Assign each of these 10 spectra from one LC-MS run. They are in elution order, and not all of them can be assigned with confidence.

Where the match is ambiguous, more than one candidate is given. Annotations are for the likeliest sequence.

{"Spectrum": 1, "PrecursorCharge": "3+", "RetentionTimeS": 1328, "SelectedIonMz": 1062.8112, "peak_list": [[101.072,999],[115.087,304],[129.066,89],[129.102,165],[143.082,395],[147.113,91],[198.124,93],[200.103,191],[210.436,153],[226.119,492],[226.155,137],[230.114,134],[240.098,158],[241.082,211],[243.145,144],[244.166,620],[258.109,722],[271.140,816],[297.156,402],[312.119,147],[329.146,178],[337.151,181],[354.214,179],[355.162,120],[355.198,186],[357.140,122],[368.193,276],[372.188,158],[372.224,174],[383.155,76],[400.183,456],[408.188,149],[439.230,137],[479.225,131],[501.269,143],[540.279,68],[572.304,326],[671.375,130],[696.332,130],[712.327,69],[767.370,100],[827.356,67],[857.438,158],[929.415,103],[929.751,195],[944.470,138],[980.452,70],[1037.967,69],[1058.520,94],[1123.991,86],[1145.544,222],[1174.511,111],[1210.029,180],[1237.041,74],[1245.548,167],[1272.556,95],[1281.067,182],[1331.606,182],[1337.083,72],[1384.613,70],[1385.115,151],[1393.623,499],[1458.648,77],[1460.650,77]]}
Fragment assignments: 147.11: y1; 244.17: y2; 372.22: y3; 501.27: y4; 572.30: y5; 671.38: y6; 857.44: y8; 944.47: y9; 1058.52: y10; 1145.54: y11; 1331.61: y13; 1460.65: y14; 980.45: y18^2; 1037.97: y19^2; 1123.99: y21^2; 1174.51: y22^2; 1210.03: y23^2; 1245.55: y24^2; 1281.07: y25^2; 1393.62: y27^2; 143.08: b2; 271.14: b3; 400.18: b4; 696.33: b7; 767.37: b8; 129.10: y1-H2O; 226.16: y2-H2O; 354.21: y3-H2O; 355.20: y3-NH3; 1237.04: y24-NH3^2; 1272.56: y25-NH3^2; 1384.61: y27-H2O^2; 1385.12: y27-NH3^2; 383.16: b4-NH3; 479.23: b5-H2O; 115.09: a2; 243.15: a3; 372.19: a4; 198.12: int. PQ-CO; 200.10: int. AQ; 226.12: int. PQ; 230.11: int. ATG; 240.10: int. QE-H2O; 258.11: int. QE; 297.16: int. PQA; 329.15: int. AQE; 337.15: int. QEP-H2O; 355.16: int. QEP; 368.19: int. PQAA; 439.23: int. PQAAA; 540.28: int. PQAAAT; 101.07: imm. Q
Best match: AAQEPQAAATGDDKNEQEGESNSGEVAEQPK via the M+1 peak
Probability correct: 90%
Formula: C127H201N39O57
Explained intensity: 89%
Neutral mass: 3185.412 Da (M+1 peak)
Residues whose order the peaks leave open: P5-Q6, G11-D12, K14-Q17, G19-E20, G24-E25

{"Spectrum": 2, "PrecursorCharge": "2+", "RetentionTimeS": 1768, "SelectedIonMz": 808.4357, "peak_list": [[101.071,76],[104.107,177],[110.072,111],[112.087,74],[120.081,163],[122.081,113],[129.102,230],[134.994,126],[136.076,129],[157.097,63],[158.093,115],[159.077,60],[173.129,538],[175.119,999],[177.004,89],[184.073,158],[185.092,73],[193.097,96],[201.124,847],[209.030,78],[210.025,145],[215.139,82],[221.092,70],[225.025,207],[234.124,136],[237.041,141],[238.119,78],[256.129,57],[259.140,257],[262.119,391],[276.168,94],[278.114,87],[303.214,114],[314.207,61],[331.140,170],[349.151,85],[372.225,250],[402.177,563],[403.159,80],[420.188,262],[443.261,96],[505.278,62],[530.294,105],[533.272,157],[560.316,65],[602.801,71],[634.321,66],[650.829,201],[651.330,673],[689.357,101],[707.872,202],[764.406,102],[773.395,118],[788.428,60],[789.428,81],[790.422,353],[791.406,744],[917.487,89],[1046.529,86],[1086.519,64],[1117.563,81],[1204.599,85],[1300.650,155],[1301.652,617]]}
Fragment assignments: 175.12: y1; 303.21: y2; 560.32: y4; 689.36: y5; 788.43: y6; 917.49: y7; 1046.53: y8; 1117.56: y9; 1204.60: y10; 602.80: y10^2; 1301.65: y11; 651.33: y11^2; 707.87: y12^2; 201.12: b2; 314.21: b3; 158.09: y1-NH3; 173.13: a2; 101.07: imm. Q; 112.09: imm. R-NH3; 789.43: y6 M+1
Best match: TVLPSAEQ[+0.9840]VEQEKR via the M+1 peak
Probability correct: 80%
Alternatives: TVLPSAEQVEQEKR via the M+2 peak (10%)
Neutral mass: 1614.857 Da (M+1 peak)

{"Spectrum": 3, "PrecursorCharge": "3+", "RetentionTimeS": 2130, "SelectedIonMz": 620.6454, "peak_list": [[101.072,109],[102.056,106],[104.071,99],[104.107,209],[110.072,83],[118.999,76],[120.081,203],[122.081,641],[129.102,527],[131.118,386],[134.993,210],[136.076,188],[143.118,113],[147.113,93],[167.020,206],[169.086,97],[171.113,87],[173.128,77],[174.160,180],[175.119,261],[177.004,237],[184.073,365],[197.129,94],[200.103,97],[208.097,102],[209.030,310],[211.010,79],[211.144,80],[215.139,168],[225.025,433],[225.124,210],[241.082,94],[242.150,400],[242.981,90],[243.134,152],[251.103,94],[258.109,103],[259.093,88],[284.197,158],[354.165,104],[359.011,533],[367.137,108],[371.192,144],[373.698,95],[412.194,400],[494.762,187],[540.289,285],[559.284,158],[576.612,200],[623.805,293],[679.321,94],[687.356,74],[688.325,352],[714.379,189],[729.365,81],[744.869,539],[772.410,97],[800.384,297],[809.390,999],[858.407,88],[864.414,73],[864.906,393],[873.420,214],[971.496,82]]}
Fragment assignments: 175.12: y1; 373.70: y6^2; 494.76: y8^2; 559.28: y9^2; 623.81: y10^2; 688.33: y11^2; 744.87: y12^2; 809.39: y13^2; 873.42: y14^2; 242.15: b2; 371.19: b3; 729.37: y6-NH3; 858.41: y7-NH3; 971.50: y8-NH3; 679.32: y11-H2O^2; 800.38: y13-H2O^2; 864.41: y14-H2O^2; 864.91: y14-NH3^2; 225.12: b2-NH3; 354.17: b3-NH3; 101.07: imm. Q; 102.06: imm. E
Best match: IQELEEELETERQGR via the M+1 peak
Probability correct: 55%
Alternatives: IQELEEELESERQAR via the M+1 peak (45%)
Neutral mass: 1858.914 Da (M+1 peak)

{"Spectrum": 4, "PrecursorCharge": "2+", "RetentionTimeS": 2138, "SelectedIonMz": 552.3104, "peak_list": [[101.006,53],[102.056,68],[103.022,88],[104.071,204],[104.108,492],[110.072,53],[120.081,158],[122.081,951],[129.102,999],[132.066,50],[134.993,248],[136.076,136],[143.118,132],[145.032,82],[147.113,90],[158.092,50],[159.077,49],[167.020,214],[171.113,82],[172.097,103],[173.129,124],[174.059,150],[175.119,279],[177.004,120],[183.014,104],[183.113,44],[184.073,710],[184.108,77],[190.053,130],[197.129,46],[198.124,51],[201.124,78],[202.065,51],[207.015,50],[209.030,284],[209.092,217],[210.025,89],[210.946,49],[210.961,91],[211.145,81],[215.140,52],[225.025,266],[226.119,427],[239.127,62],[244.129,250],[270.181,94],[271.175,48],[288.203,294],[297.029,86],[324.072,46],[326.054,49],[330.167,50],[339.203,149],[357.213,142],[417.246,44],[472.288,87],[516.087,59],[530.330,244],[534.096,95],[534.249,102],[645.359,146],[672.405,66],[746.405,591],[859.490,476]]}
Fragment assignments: 175.12: y1; 288.20: y2; 417.25: y3; 530.33: y4; 645.36: y5; 746.41: y6; 859.49: y7; 244.13: b2; 357.21: b3; 158.09: y1-NH3; 271.18: y2-NH3; 226.12: b2-H2O; 339.20: b3-H2O; 330.17: int. LTD; 102.06: imm. E
Best match: DKLTDLELR via the M+1 peak
Probability correct: 99%
Formula: C47H83N13O17
Explained intensity: 29%
Neutral mass: 1102.606 Da (M+1 peak)
Residues whose order the peaks leave open: D1-K2

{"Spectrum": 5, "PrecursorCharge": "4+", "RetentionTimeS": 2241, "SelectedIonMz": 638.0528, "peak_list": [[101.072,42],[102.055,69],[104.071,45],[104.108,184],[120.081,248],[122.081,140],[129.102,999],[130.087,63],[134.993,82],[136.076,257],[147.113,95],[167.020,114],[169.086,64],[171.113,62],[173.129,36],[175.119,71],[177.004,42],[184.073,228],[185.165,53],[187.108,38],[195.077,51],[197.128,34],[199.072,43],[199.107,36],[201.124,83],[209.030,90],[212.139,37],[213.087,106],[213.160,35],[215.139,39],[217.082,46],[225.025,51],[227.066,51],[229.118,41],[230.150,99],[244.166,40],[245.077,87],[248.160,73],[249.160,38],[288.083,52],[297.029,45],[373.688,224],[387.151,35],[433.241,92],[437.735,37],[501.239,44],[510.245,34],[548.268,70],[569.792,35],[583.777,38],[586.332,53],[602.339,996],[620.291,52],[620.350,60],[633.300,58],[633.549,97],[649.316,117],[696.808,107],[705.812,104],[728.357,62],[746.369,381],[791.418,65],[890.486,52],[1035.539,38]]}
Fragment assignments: 147.11: y1; 248.16: y2; 433.24: y4; 548.27: y5; 649.32: y6; 746.37: y7; 373.69: y7^2; 437.74: y8^2; 569.79: y10^2; 245.08: b2; 510.25: b8^2; 705.81: b11^2; 129.10: y1-H2O; 130.09: y1-NH3; 230.15: y2-H2O; 728.36: y7-H2O; 227.07: b2-H2O; 501.24: b8-H2O^2; 696.81: b11-H2O^2; 102.06: a1; 217.08: a2; 633.30: parent-H2O^4; 633.55: parent-NH3^4; 101.07: imm. Q; 120.08: imm. F; 136.08: imm. Y
Best match: EDFKDRIDEFDYTKPTDGQTK via the M+1 peak
Probability correct: 99%
Formula: C111H166N28O41
Explained intensity: 52%
Neutral mass: 2548.182 Da (M+1 peak)
Residues whose order the peaks leave open: E1-D2, F3-D8, E9-D11, Y12-T13, G18-Q19

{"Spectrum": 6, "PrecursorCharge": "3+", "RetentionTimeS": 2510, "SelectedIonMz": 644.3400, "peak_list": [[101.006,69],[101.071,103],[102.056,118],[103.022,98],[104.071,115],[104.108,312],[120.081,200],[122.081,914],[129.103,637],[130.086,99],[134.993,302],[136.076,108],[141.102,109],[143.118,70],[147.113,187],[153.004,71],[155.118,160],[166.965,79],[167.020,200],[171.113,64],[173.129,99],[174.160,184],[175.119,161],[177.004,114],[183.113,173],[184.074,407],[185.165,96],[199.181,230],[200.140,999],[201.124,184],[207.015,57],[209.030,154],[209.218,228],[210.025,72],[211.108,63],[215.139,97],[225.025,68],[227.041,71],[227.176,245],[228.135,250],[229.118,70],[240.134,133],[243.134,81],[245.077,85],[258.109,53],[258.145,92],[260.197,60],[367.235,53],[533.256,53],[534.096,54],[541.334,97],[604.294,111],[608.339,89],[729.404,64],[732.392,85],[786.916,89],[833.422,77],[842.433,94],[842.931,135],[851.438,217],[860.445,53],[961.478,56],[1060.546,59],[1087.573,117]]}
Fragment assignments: 147.11: y1; 533.26: y4; 604.29: y5; 732.39: y6; 860.45: y7; 1087.57: y9; 608.34: y10^2; 729.40: y12^2; 786.92: y13^2; 851.44: y14^2; 228.14: b2; 842.43: b7; 129.10: y1-H2O; 130.09: y1-NH3; 258.15: y2-H2O; 842.93: y14-NH3^2; 211.11: b2-NH3; 200.14: a2; 101.07: imm. Q; 102.06: imm. E
Best match: NIEDLEKNLQKAEQEK via the M+2 peak
Probability correct: 99%
Formula: C81H137N23O31
Explained intensity: 36%
Neutral mass: 1929.998 Da (M+2 peak)
Residues whose order the peaks leave open: N1-I2, L5-E6, N8-L9, E13-E15

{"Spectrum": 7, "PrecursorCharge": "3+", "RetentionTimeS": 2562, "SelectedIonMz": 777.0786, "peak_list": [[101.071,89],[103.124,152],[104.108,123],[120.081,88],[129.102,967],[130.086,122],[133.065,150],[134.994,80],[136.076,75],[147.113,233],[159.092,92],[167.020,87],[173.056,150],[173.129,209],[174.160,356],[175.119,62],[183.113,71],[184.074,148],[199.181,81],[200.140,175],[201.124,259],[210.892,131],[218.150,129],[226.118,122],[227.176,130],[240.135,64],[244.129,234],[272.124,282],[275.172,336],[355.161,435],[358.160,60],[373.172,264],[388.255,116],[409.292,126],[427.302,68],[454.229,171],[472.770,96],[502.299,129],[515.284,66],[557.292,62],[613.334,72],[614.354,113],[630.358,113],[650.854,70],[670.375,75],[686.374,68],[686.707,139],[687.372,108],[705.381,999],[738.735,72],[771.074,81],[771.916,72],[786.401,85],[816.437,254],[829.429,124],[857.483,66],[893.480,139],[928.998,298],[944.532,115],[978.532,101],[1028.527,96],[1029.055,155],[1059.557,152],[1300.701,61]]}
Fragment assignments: 147.11: y1; 218.15: y2; 275.17: y3; 388.26: y4; 502.30: y5; 630.36: y6; 816.44: y7; 944.53: y8; 472.77: y8^2; 1059.56: y9; 1300.70: y11; 650.85: y11^2; 771.92: y13^2; 829.43: y14^2; 893.48: y15^2; 929.00: y16^2; 978.53: y17^2; 1029.06: y18^2; 686.37: y18^3; 173.06: b2; 272.12: b3; 373.17: b4; 786.40: b8; 1028.53: b10; 129.10: y1-H2O; 130.09: y1-NH3; 200.14: y2-H2O; 201.12: y2-NH3; 613.33: y6-NH3; 355.16: b4-H2O; 454.23: b5-H2O; 244.13: a3; 771.07: parent-NH3^3; 358.16: int. DIE; 101.07: imm. Q; 159.09: imm. W; 686.71: y18^3 M+1
Best match: DGVTVAKDIELQDKWQNIGAK via the M+1 peak
Probability correct: 99%
Formula: C102H166N28O34
Explained intensity: 63%
Neutral mass: 2328.214 Da (M+1 peak)
Residues whose order the peaks leave open: D1-G2, I9-E10, L11-Q12

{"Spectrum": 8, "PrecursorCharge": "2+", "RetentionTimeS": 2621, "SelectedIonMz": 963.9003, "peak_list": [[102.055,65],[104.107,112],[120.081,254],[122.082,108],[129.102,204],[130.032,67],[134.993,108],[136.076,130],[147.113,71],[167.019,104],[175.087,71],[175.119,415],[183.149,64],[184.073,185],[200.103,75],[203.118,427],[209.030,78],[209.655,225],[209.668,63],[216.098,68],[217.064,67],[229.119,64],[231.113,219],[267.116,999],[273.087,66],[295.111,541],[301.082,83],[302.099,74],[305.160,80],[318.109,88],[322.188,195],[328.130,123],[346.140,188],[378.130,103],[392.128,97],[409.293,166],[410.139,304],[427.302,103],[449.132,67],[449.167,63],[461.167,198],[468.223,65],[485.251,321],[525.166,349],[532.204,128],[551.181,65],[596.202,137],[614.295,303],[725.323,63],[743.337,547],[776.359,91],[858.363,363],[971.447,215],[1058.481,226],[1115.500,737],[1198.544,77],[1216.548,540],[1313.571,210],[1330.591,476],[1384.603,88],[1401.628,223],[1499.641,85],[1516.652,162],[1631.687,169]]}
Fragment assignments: 175.12: y1; 322.19: y2; 485.25: y3; 614.30: y4; 743.34: y5; 858.36: y6; 971.45: y7; 1058.48: y8; 1115.50: y9; 1216.55: y10; 1330.59: y11; 1401.63: y12; 1516.65: y13; 1631.69: y14; 295.11: b2; 410.14: b3; 525.17: b4; 596.20: b5; 305.16: y2-NH3; 468.22: y3-NH3; 725.32: y5-H2O; 1198.54: y10-H2O; 1313.57: y11-NH3; 1384.60: y12-NH3; 1499.64: y13-NH3; 231.11: b2-CH4SO; 346.14: b3-CH4SO; 392.13: b3-H2O; 461.17: b4-CH4SO; 532.20: b5-CH4SO; 267.12: a2; 216.10: int. NT; 229.12: int. LD; 302.10: int. DDA; 378.13: int. FDD; 449.17: int. FDDA; 102.06: imm. E; 120.08: imm. F; 136.08: imm. Y
Best match: M[+15.9949]FDDANTGSLDEEYFR via the M+1 peak
Probability correct: 99%
Formula: C82H116N20O32S
Explained intensity: 77%
Neutral mass: 1925.786 Da (M+1 peak)
Residues whose order the peaks leave open: M1-F2

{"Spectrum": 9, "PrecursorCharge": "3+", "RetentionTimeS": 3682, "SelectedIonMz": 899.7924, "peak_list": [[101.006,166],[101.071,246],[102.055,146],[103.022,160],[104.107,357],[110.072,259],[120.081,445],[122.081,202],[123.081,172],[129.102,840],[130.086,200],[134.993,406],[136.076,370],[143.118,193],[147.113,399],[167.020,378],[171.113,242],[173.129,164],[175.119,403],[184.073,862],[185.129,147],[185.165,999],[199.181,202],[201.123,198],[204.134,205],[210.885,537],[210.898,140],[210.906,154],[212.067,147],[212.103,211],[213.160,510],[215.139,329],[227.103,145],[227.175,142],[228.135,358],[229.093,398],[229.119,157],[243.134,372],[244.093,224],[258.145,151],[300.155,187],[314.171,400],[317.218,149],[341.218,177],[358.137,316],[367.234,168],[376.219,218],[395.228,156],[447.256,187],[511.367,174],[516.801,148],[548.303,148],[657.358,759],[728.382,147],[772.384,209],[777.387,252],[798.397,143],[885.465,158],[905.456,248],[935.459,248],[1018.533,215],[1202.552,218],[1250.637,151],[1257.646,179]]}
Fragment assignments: 147.11: y1; 376.22: y3; 447.26: y4; 548.30: y5; 798.40: y7; 935.46: y8; 1250.64: y11; 905.46: y16^2; 213.16: b2; 129.10: y1-H2O; 130.09: y1-NH3; 258.15: y2-NH3; 185.17: a2; 300.16: int. LEG; 358.14: int. NNE; 101.07: imm. Q; 102.06: imm. E; 110.07: imm. H; 120.08: imm. F; 136.08: imm. Y
Best match: VINNEFGILEGLM[+15.9949]TTIHSYTATQK via the M+1 peak
Probability correct: 80%
Alternatives: VINN[+0.9840]EFGILEGLM[+15.9949]TTIHSYTATQK (5%); none of these (15%)
Neutral mass: 2696.355 Da (M+1 peak)

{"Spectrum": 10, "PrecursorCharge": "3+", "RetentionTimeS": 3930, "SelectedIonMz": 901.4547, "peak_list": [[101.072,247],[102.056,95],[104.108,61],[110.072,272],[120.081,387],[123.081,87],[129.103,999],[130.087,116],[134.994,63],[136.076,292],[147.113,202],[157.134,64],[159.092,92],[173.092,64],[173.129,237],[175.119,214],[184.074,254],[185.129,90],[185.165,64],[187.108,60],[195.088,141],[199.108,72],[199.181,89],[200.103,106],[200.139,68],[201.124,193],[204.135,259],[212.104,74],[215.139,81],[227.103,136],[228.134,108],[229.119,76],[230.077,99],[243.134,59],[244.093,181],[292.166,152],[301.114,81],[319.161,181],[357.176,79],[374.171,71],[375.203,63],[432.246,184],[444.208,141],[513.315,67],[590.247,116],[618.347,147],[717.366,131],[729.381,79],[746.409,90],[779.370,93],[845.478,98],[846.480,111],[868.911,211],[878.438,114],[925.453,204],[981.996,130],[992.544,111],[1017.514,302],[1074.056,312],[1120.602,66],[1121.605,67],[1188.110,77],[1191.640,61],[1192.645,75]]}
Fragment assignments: 147.11: y1; 204.14: y2; 319.16: y3; 432.25: y4; 618.35: y6; 746.41: y7; 845.48: y8; 992.54: y9; 1120.60: y10; 1191.64: y11; 292.17: b2; 129.10: y1-H2O; 130.09: y1-NH3; 187.11: y2-NH3; 729.38: y7-NH3; 374.17: int. PEF; 375.20: int. QFV; 590.25: int. PEFTD; 101.07: imm. Q; 102.06: imm. E; 120.08: imm. F; 136.08: imm. Y; 846.48: y8 M+1; 1121.61: y10 M+1; 1192.65: y11 M+1
Best match: YKPEFTDITADN[+0.9840]LAQFVQSVLDGK via the M+2 peak
Probability correct: 85%
Alternatives: none of these (15%)
Formula: C122H186N28O41
Explained intensity: 46%
Neutral mass: 2701.342 Da (M+2 peak)
Residues whose order the peaks leave open: Y1-K2, P3-L13, S19-V20

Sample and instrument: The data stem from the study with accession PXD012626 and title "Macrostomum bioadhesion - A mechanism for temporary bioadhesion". Organism: Macrostomum lignano. Experimental condition: strain: DV1. Protein digestion was performed with trypsin. Which instrument and fragmentation? Q Exactive and HCD.